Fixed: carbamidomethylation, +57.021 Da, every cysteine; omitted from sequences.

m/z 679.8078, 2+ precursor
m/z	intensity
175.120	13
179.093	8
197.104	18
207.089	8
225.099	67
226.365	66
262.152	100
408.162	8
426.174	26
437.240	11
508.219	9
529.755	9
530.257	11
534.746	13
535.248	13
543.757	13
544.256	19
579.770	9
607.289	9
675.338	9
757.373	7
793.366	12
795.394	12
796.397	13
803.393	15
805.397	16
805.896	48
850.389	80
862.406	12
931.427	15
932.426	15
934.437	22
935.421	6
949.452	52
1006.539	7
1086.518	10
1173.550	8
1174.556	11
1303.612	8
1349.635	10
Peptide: AESHMQWAWGR (90%)
Intensity explained: 8%
Backbone bonds with an ion: 5 of 10
Protein: Phosphatidate phosphatase LPIN3 (LPIN3, Q9BQK8)
Protein positions: 240-250
Taxon: Homo sapiens
Order not fixed by the main ion series: A1-E2, S3-H4, W7-G10
Peak identities: 175.120 y1 +R, 675.338 y5, 803.393 y6 +Q, 934.437 y7 +M, 579.770 y9 2+ +SH
Further peaks fit a co-eluting peptide: HSSNPPLESHVGWVMDSR (3+, m/z 678.99): 225.099 b2, 262.152 y2, 426.174 b4, 508.219 y4, 607.289 y5, 793.366 y6, 850.389 y7, 862.406 b8, 949.452 y8, 1086.518 y9, 1173.550 y10

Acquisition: The sample analysed here came from Homo sapiens. Experimental condition: strain: MCF7; material: cells; extract: pan-14-3-3 immunoprecipitation. Digestion protease: trypsin. Fragmentation: HCD; instrument: Orbitrap Exploris 480.